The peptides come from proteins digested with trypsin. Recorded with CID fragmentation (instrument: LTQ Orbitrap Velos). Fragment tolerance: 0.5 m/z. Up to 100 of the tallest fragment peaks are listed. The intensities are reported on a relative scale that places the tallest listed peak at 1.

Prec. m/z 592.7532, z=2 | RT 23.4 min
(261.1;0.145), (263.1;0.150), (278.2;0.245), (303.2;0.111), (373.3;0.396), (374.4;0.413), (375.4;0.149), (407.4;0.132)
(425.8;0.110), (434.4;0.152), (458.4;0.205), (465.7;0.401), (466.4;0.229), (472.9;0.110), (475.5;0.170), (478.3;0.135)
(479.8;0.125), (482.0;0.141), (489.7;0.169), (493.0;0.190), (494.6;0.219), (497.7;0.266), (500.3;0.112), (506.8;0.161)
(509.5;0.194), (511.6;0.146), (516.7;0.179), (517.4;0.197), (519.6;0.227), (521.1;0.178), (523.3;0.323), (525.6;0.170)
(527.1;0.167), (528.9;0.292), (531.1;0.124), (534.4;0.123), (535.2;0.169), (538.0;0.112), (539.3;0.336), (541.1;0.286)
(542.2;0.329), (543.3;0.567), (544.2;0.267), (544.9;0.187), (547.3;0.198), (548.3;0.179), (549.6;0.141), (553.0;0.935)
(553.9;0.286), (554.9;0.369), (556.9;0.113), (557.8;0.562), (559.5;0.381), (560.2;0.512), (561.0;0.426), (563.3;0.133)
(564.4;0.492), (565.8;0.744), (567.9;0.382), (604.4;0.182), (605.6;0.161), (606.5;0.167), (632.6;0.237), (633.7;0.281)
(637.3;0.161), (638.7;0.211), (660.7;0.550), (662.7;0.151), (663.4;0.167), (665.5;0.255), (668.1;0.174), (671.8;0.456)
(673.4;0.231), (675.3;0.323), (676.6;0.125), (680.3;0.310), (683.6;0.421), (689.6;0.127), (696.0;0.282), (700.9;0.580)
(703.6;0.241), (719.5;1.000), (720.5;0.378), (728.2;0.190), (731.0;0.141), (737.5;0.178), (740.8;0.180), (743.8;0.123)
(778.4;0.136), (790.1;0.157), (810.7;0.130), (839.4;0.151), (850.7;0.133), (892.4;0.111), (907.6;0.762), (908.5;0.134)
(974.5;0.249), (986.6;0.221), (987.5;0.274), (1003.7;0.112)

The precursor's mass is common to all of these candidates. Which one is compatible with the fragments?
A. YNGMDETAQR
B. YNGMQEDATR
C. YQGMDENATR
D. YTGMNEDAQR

YNGMDETAQR, labeled A. Match counts for b and y ions: 11 for A, 7 for B, 2 for C and 5 for D.

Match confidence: confident
Annotation:
b2-NH3 261.1
b2 278.2
y2 303.2
y3 374.4
y3 iso1 375.4
b4 466.4
y4 475.5
b5-H2O 563.3
y5 604.4
y6 719.5
y6 iso1 720.5
y8 907.6
y8 iso1 908.5